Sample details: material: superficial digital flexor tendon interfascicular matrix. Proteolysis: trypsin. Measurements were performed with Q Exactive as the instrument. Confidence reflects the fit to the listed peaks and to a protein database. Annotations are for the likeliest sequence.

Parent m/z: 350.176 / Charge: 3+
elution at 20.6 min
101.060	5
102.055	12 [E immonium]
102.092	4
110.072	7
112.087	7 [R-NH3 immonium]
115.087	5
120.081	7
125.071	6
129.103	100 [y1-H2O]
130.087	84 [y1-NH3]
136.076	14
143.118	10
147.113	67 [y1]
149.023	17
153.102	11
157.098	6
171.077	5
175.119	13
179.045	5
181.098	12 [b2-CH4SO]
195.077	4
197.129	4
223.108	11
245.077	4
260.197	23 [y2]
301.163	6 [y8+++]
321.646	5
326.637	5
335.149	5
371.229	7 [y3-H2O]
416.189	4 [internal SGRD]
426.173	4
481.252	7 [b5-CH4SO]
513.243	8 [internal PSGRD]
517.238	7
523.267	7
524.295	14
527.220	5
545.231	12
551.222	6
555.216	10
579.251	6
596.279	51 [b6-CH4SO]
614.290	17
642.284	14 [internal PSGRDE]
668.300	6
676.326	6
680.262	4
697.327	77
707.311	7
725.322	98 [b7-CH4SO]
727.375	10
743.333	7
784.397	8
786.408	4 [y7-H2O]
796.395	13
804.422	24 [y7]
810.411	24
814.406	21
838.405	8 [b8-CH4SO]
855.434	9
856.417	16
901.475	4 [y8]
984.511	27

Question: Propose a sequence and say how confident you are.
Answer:
* M(ox)PSGRDELK, confident